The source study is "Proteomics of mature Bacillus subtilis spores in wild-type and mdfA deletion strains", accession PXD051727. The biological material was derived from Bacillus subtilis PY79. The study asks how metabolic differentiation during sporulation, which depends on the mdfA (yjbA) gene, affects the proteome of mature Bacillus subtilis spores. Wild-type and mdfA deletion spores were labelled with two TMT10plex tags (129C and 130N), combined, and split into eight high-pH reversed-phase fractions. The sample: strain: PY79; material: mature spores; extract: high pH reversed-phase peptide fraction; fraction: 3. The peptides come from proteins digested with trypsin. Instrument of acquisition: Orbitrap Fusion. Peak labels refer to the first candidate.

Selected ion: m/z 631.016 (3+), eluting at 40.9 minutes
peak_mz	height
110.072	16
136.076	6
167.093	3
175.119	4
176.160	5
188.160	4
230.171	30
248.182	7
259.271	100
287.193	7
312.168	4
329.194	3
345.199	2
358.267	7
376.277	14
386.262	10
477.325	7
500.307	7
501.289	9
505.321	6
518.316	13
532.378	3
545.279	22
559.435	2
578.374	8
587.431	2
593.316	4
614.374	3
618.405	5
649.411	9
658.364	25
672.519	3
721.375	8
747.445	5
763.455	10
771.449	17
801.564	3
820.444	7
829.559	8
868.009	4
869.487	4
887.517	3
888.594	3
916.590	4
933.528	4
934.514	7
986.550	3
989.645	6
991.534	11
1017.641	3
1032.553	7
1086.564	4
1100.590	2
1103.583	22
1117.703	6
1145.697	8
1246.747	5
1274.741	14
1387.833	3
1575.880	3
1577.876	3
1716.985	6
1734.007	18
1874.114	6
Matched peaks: 376.277 -> y1, 477.325 -> y2, 578.374 -> y3, 649.411 -> y4, 763.455 -> y5, 345.199 -> b1, 545.279 -> b3, 658.364 -> b4, 771.449 -> b5, 934.514 -> b6, 991.534 -> b7, 358.267 -> y1-H2O, 1103.583 -> y8-NH3, 110.072 -> Imm-H, 136.076 -> Imm-Y, 230.171 -> intact tag
Ranked matches:
#1 [TMT6plex]-DAEIIYGHNATTK[TMT6plex] (prob. 0.99)
Modifications: a TMT 6/10/11-plex tag on the N-terminus and a TMT 6/10/11-plex tag on K13
Formula: C78[13C]8H137N19[15N]2O26
Theoretical neutral mass: 1890.0253 Da
Explained intensity: 38%
Backbone bonds with an ion: 11 of 12
Protein: Mannose-6-phosphate isomerase ManA (manA, O31646)
Residues: 125-137
Measured neutral mass: 1890.026 Da
Probably co-isolated: [TMT6plex]-K[TMT6plex]IESTQELEK[TMT6plex] (3+), giving 505.321 -> y2, 618.405 -> y3, 747.445 -> y4, 829.559 -> b3, 916.590 -> b4, 1017.641 -> b5, 1145.697 -> b6, 1274.741 -> b7, 1387.833 -> b8